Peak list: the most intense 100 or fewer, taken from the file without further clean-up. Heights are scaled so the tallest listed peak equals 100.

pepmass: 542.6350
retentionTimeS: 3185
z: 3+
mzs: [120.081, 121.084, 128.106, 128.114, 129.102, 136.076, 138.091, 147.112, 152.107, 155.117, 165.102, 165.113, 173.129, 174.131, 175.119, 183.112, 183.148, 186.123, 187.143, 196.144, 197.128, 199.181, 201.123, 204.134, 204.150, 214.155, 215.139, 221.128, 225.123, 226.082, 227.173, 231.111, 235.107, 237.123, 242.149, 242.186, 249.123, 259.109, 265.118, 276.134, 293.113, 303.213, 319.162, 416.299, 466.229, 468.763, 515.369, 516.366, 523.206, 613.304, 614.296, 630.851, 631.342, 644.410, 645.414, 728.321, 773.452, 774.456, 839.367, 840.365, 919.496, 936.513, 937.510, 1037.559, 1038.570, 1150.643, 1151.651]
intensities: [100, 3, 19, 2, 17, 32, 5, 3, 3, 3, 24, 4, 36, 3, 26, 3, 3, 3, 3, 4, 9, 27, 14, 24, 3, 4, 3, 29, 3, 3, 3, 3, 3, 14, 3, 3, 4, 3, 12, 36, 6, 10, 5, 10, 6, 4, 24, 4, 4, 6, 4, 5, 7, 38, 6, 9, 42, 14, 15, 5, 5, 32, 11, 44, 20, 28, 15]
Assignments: 120.081 (imm(F)), 121.084 (imm(F) M+1), 136.076 (imm(Y)), 173.129 (a2), 174.131 (a2 M+1), 175.119 (y1), 183.112 (b2-H2O), 187.143 (internal LT-CO), 197.128 (internal LT-H2O), 201.123 (b2), 214.155 (internal QL-CO), 215.139 (internal LT), 221.128 (internal TF-CO), 231.111 (internal TF-H2O), 237.123 (internal TY-CO), 242.149 (internal QL), 242.186 (internal LK), 249.123 (internal TF), 265.118 (internal TY), 276.134 (internal FQ), 293.113 (internal YE), 303.213 (y2), 416.299 (y3), 468.763 (y7^2), 515.369 (y4), 523.206 (internal TYEE), 630.851 (y10-H2O^2), 631.342 (y10-NH3^2), 644.410 (y5), 645.414 (y5 M+1), 773.452 (y6), 774.456 (y6 M+1), 919.496 (y7-NH3), 936.513 (y7), 937.510 (y7 M+1), 1037.559 (y8), 1038.570 (y8 M+1), 1150.643 (y9), 1151.651 (y9 M+1)
Interpretation: VTFQLTYEEVLKR, 0.99
Formula: C75H120N18O22 | Calculated monoisotopic mass: 1624.8825 Da | Precursor mass error: +0.4 ppm | Share of listed intensity explained: 76% | Cleavages seen: 10 of 12 | Protein match: Inter-alpha-trypsin inhibitor heavy chain H1 (ITIH1, P19827) | Protein positions: 158-170 | Protein's organism: Homo sapiens | Order not shown by the fragments: V1-T2, F3-Q4

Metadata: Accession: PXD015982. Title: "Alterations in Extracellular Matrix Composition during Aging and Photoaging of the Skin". The sample material stems from Homo sapiens. The study examines how intrinsic aging and photoaging change the proteomic composition of the human dermal extracellular matrix. Skin from six donors in two groups (likely young and aged) was sampled at the hip, the inner arm (sun-protected) and the forearm (sun-exposed). Each sample was split into sequential cellular, soluble ECM and insoluble ECM fractions, which were analysed separately. Experimental condition: material: skin, hip; extract: cellular fraction (NaCl/CHAPS). Proteolysis was carried out with trypsin. Acquisition instrument: LTQ Orbitrap Velos.